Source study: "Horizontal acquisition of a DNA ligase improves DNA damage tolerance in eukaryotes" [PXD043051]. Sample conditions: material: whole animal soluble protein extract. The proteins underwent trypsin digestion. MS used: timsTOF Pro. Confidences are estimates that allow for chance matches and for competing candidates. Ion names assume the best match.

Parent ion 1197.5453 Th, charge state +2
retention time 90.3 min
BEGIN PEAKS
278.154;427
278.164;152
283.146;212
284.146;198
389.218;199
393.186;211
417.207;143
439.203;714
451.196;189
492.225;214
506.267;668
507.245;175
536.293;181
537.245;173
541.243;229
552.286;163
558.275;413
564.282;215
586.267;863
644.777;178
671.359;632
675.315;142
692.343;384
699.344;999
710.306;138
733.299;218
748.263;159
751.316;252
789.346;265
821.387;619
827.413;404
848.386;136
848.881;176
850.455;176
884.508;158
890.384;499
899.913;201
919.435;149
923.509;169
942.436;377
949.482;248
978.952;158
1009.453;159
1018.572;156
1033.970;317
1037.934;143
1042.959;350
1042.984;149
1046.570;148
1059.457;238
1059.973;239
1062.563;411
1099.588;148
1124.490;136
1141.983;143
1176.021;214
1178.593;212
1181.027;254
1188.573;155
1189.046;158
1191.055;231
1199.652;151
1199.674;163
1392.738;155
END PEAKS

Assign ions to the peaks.
278.154 is y2, 283.146 is a2, 389.218 is int(QFI), 393.186 is y3, 439.203 is b3, 506.267 is y4, 558.275 is a4, 586.267 is b4, 671.359 is a5, 675.315 is y5-17, 692.343 is y5, 699.344 is b5, 821.387 is y6, 827.413 is b6, 848.386 is y13^2, 848.881 is y13^2+i, 942.436 is b7, 949.482 is y7, 1033.970 is y16-17^2, 1062.563 is y8, 1124.490 is b17^2, 1189.046 is precursor-17^2

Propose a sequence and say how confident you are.
YFQFIQDC[+57.0215]DDLKEWLDMK, very strong, 99%

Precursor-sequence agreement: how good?
The deviation from the calculated m/z of 1197.5427 is +2.2 ppm.

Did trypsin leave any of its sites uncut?
1 in total, after K12.